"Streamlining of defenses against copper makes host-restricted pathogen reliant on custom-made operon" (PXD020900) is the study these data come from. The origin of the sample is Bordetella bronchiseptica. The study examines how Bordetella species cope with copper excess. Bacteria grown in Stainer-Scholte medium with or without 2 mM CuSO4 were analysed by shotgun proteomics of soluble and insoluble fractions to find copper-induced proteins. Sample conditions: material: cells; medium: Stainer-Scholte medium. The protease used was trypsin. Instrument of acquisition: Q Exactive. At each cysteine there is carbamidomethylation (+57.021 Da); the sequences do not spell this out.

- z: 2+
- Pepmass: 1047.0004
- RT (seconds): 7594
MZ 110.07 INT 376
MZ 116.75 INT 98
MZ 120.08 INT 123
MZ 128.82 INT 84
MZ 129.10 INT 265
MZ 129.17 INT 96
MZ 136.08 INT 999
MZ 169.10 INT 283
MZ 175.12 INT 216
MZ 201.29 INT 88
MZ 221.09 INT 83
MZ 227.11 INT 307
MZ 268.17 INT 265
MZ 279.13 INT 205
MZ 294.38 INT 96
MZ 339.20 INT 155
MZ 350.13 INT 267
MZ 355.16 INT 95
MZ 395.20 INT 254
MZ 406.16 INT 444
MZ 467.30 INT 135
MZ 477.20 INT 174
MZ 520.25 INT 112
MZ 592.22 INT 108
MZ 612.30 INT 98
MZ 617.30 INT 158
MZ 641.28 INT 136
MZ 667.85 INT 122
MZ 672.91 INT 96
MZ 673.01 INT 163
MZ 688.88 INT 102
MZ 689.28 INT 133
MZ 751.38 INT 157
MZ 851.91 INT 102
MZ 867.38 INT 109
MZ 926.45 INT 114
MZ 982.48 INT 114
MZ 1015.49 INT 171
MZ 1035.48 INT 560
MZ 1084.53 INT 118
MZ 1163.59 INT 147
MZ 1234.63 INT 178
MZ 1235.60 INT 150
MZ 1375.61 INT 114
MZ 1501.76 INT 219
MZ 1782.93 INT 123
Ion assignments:
- 110.07: H immonium
- 136.08: Y immonium
- 169.10: internal PA
- 227.11: y2
- 268.17: internal PAV
- 339.20: internal PAVA
- 350.13: internal YAD
- 355.16: internal QEP
- 395.20: y4
- 406.16: b3
- 467.30: internal PAVAK
- 477.20: b4
- 592.22: b5
- 641.28: internal PASQQE
- 689.28: b6
- 751.38: y15^2
- 867.38: y8
- 1035.48: y10
- 1163.59: y11
- 1234.63: y12
- 1501.76: y15
Sequence: (+27.99)-DVYADPAVAKPASQQEPAHA (prob. 0.90)
Share of listed intensity explained: 63% | Bond coverage: 10 of 19 | From protein: Nitrite/sulfite reductase, 4Fe-4S iron-sulfur cluster-binding domain protein (L490_0144, A0ABR4RL92) | Taxon: Bordetella bronchiseptica | Observed mass: 2091.986 Da